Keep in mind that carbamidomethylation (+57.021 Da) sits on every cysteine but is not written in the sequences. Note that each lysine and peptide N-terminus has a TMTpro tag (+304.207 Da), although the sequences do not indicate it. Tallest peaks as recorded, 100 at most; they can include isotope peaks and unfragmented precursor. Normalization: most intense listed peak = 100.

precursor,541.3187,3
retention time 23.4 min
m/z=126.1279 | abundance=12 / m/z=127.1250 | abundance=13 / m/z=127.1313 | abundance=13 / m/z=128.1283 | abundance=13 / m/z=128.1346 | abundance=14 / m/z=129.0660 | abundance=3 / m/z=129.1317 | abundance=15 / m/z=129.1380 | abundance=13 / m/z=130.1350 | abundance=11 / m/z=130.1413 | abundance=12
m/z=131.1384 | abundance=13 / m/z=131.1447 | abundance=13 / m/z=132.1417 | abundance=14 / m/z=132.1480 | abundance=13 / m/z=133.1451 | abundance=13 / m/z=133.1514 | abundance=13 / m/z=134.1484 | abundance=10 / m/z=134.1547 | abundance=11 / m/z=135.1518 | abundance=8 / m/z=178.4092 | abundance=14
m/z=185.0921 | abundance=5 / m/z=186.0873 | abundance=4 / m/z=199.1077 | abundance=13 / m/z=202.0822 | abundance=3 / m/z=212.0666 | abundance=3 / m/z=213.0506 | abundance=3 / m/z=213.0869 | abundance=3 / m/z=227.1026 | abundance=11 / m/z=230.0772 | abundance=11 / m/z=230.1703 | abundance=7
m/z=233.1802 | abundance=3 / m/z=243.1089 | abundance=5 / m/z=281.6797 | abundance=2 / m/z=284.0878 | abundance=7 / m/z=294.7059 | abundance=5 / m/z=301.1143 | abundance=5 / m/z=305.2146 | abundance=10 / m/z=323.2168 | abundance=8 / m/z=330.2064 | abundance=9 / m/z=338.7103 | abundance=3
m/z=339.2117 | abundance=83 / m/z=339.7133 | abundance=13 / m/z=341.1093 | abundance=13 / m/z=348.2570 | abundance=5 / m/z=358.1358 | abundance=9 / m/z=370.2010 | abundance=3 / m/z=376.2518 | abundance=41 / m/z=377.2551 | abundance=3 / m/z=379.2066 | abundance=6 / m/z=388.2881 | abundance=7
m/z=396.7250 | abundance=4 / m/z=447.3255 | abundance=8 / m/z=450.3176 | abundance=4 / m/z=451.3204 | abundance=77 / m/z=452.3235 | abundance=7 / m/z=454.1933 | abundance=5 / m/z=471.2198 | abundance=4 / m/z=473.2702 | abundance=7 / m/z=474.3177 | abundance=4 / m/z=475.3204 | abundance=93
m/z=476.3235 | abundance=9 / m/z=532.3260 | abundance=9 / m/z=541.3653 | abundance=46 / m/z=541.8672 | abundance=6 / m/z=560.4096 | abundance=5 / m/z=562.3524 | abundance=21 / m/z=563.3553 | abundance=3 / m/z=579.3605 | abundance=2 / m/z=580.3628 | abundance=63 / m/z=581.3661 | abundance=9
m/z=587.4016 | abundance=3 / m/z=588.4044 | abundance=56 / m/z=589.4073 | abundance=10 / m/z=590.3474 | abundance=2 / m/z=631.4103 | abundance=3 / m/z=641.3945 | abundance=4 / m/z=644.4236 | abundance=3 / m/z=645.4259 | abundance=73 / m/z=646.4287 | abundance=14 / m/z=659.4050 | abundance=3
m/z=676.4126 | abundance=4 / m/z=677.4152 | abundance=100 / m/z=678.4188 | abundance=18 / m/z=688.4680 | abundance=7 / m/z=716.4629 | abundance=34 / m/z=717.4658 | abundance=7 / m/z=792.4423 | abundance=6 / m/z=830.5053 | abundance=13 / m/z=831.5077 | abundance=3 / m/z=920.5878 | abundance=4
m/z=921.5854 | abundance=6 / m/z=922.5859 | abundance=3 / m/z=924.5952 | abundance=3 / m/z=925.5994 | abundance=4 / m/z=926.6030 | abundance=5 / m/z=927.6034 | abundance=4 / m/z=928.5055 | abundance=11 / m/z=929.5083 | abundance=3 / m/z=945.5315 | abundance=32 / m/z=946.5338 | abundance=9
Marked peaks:
y1: 451.32
y2: 580.36
y3: 677.42
y3++: 339.21
y4: 792.44
y4++: 396.73
b1: 376.25
b2: 475.32
b3: 588.40
b4: 645.43
b5: 716.46
b6: 830.51
b7: 945.53
y2-H2O: 562.35
y2-H2O++: 281.68
y3-H2O: 659.41
y3-H2O++: 330.21
b7-NH3: 928.51
a1: 348.26
a2: 447.33
a3: 560.41
a5: 688.47
GA internal: 129.07
DP-CO internal: 185.09
AN internal: 186.09
PE-CO internal: 199.11
ND-CO internal: 202.08
DP internal: 213.09
PE internal: 227.10
ND internal: 230.08
GAN internal: 243.11
AND internal: 301.11
GAND internal: 358.14
intact tag: 305.21
tag reporter: 126.13
tag reporter: 127.13
tag reporter: 127.13
tag reporter: 128.13
tag reporter: 128.13
tag reporter: 129.13
tag reporter: 129.14
tag reporter: 130.14
tag reporter: 130.14
tag reporter: 131.14
tag reporter: 131.14
tag reporter: 132.14
tag reporter: 132.15
tag reporter: 133.15
tag reporter: 133.15
tag reporter: 134.15
tag reporter: 134.15
tag reporter: 135.15
y3++ M+1: 339.71
b1 M+1: 377.26
y1 M+1: 452.32
b2 M+1: 476.32
y2-H2O M+1: 563.36
y2 M+1: 581.37
b3 M+1: 589.41
b4 M+1: 646.43
y3 M+1: 678.42
b5 M+1: 717.47
b6 M+1: 831.51
b7-NH3 M+1: 929.51
b7 M+1: 946.53
Leading candidate: AVLGANDPEK
Confidence: very high
Mods: only the fixed ones; Error: +0.6 ppm; Matched intensity: 84%; Bond coverage: 9 of 9; Measured neutral mass: 1620.934 Da; Residues the ladder does not order: none

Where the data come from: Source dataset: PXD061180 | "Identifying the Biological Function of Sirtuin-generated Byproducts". The sample was prepared from Homo sapiens. The peptides result from digestion with trypsin. Precursors were fragmented using HCD; instrument: Orbitrap Fusion Lumos.